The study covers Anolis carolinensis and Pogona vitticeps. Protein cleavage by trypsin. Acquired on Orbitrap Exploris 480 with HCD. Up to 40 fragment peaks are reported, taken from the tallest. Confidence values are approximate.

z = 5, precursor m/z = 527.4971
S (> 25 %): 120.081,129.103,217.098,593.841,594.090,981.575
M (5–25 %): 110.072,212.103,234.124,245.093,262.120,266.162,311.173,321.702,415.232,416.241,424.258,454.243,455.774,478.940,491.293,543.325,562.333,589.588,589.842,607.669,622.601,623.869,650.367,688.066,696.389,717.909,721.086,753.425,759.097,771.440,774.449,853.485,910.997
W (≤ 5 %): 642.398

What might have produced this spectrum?
* FNPNVLKDSALSTHKPIEVKGPGGK [almost certain]

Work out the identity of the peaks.
120.081 (immonium F), 129.103 (y1-H2O), 981.575 (y10), 415.232 (y5), 717.909 (y14++), 262.120 (b2), 491.293 (y10++), 212.103 (int. NP), 311.173 (int. PNV), 245.093 (b2-NH3), 688.066 (y20+++), 650.367 (y19+++), 321.702 (y7++), 543.325 (y6), 853.485 (y17++), 910.997 (y18++), 110.072 (immonium H), 774.449 (y15++), 771.440 (y8), 759.097 (y22+++), 266.162 (int. HK), 721.086 (y21+++), 234.124 (a2), 424.258 (int. PNVL), 607.669 (y18+++), 478.940 (y14+++), 753.425 (y8-H2O), 623.869 (y12++), 454.243 (int. STHK), 642.398 (y7)